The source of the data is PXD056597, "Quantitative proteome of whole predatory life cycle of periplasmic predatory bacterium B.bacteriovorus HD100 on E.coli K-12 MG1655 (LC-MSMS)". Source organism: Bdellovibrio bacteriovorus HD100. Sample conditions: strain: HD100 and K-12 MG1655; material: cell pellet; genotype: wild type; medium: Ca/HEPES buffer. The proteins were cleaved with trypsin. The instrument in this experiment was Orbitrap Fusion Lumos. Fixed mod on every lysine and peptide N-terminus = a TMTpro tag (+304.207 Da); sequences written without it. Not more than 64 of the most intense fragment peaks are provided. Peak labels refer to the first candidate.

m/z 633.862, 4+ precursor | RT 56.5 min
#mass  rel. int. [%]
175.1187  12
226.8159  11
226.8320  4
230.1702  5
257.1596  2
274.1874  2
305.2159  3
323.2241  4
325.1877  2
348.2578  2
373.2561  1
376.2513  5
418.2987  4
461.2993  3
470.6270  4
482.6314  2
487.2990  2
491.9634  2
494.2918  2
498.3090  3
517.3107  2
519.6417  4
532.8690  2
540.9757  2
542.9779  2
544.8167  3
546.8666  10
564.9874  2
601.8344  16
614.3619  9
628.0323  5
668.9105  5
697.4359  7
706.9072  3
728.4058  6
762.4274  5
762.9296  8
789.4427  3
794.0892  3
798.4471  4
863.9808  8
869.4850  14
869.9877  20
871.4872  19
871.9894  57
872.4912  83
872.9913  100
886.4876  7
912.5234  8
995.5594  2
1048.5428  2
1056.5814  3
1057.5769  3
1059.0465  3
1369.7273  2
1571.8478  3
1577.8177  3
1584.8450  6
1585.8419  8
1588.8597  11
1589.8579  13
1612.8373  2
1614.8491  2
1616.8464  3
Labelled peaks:
175.12 → y1
274.19 → y2
517.31 → y5
614.36 → y6
728.41 → y7
912.52 → y9
418.30 → b1
546.87 → b4^2
668.91 → b6^2
491.96 → b7^3
540.98 → b8^3
257.16 → y2-NH3
995.56 → y10-CH4SO
305.22 → tag ion
First choice: LIEKPM[+15.9949]HM[+15.9949]ALNPSVGVR (confidence 90%)
Modifications: oxidation on M6 and oxidation on M8
Intensity explained: 12%
Bond coverage: 10 of 16
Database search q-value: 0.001
Observed mass: 2531.419 Da